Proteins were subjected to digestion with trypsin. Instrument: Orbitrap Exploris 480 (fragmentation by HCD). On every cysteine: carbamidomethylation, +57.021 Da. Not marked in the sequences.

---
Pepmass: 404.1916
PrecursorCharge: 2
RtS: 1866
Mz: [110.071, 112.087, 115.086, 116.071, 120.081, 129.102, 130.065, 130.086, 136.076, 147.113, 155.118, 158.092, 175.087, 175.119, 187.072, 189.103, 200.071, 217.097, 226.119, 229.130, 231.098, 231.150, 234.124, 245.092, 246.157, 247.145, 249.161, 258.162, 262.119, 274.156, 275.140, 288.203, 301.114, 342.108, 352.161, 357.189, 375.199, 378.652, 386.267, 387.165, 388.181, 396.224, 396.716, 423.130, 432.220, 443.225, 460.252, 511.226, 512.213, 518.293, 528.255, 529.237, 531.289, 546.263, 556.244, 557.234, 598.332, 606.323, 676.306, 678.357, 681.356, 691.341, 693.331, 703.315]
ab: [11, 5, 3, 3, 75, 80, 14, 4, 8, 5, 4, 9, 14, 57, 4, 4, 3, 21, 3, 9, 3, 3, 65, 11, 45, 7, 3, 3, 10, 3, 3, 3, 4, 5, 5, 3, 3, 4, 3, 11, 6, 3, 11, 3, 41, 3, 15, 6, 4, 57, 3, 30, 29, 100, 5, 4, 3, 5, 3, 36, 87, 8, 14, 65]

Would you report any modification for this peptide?
None.

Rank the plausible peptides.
{"NFNGEAR": "99%"}

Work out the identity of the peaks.
112.087 [R-NH3 immonium], 120.081 [F immonium], 158.092 [y1-NH3], 175.119 [y1], 187.072 [int. GE], 229.130 [y2-NH3], 234.124 [a2], 245.092 [b2-NH3], 246.157 [y2], 262.119 [b2], 301.114 [int. NGE], 357.189 [y3-H2O], 375.199 [y3], 432.220 [y4], 528.255 [y5-H2O], 529.237 [y5-NH3], 546.263 [y5], 676.306 [y6-NH3], 693.331 [y6]

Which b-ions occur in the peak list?
b2.

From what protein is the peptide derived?
Small ribosomal subunit protein bS6 (rpsF, A0A857DPB0), residues 64 to 70.

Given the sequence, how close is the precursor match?
A theoretical m/z of 404.1908 puts the error at +1.9 ppm.